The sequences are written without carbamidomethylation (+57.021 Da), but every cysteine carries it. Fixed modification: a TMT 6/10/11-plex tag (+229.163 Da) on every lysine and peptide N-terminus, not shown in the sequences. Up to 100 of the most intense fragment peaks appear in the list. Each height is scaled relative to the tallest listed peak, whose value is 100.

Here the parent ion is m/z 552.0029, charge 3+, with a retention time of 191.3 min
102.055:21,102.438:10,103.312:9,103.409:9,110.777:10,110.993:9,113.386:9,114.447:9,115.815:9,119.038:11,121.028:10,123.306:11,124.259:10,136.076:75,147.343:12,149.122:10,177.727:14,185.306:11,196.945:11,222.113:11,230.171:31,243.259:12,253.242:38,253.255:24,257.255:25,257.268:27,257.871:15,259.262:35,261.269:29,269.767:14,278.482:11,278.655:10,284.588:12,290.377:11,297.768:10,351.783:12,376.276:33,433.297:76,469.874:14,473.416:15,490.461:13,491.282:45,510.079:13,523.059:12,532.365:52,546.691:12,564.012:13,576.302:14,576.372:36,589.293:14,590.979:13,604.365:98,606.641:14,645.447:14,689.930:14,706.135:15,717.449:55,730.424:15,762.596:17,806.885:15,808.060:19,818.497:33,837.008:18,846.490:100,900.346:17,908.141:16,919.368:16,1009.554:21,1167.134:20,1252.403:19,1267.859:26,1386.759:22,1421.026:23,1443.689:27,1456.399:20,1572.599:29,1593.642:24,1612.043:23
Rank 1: GFGLLEYIVGK [0.99]
PTMs: only the fixed ones; Elemental formula: C74[13C]8H130N14[15N]2O19; Calculated monoisotopic mass: 1652.9907 Da; Precursor mass error: -2.3 ppm; Bonds covered: 8 of 10; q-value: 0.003; Protein: Golgi SNAP receptor complex member 1 (MGAL_10B045637, A0A8B6EK43); Location: 69-79; Protein's organism: Mytilus galloprovincialis; Observed mass: 1652.987 Da
Annotation: E immonium (102.055) | Y immonium (136.076) | tag ion (230.171) | y1 (376.276) | y2 (433.297) | b3 (491.282) | y3 (532.365) | a4 (576.372) | b4 (604.365) | y4 (645.447) | b5 (717.449) | a6 (818.497) | b6 (846.490) | b7 (1009.554)

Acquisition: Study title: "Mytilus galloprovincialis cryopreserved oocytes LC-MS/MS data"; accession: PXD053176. Species: Mytilus galloprovincialis. The digest was prepared with trypsin. Spectra were acquired on LTQ Orbitrap Elite.